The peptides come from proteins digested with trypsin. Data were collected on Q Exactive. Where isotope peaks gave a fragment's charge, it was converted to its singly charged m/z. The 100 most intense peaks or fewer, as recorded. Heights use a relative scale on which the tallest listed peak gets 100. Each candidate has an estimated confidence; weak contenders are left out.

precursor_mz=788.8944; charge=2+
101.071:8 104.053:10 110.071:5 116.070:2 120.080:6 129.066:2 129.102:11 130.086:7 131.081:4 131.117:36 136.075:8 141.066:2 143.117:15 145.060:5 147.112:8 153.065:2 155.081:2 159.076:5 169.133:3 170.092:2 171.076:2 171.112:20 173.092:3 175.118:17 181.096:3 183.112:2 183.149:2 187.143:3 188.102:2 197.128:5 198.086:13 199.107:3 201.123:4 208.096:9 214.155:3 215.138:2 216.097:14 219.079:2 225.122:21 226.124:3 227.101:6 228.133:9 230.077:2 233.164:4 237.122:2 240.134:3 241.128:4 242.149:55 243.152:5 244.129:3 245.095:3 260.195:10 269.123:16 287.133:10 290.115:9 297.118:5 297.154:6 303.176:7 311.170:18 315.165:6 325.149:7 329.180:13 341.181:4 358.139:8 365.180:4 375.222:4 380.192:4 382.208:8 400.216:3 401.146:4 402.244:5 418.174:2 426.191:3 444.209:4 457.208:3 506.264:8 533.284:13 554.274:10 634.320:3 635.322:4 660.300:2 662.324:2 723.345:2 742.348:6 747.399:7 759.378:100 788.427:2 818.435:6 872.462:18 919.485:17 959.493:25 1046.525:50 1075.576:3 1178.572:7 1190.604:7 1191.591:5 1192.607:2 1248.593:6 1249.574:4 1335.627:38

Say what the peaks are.
101.071  immonium Q
104.053  immonium M
131.081  internal SA-CO
141.066  internal SA-H2O
159.076  internal SA
175.118  y1+
183.112  internal SL-H2O
188.102  internal QS-CO
198.086  internal QS-H2O
199.107  internal PE-CO
201.123  internal SL
214.155  a2+
216.097  internal QS
219.079  internal MS
225.122  b2-NH3+
226.124  b2-NH3+ isotope
227.101  internal PE
228.133  internal VQ
242.149  b2+
243.152  b2+ isotope
269.123  internal QSA-H2O
287.133  internal QSA
290.115  internal SAM
303.176  y2+
311.170  b3-H2O+
329.180  b3+
358.139  internal PEM
382.208  b4-H2O+
400.216  b4+
402.244  y3+
418.174  internal QSAM
457.208  internal PEMV
533.284  y4+
662.324  y5+
723.345  y13-H2O++
742.348  y6-NH3+
759.378  y6+
872.462  y7+
959.493  y8+
1046.525  y9+
1248.593  y11+
1335.627  y12+

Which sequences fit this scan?
LQSAMSSLPEMVQR, probability 0.99

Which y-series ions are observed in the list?
y1, y2, y3, y4, y5, y6, y7, y8, y9, y11 and y12.

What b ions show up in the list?
b2, b3 and b4.

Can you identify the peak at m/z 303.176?
m/z 303.176 is identified as y2+, representing the last 2 residues (QR), charge 1+.

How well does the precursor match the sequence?
The mass error is -0.4 ppm, as the calculated m/z is 788.8947.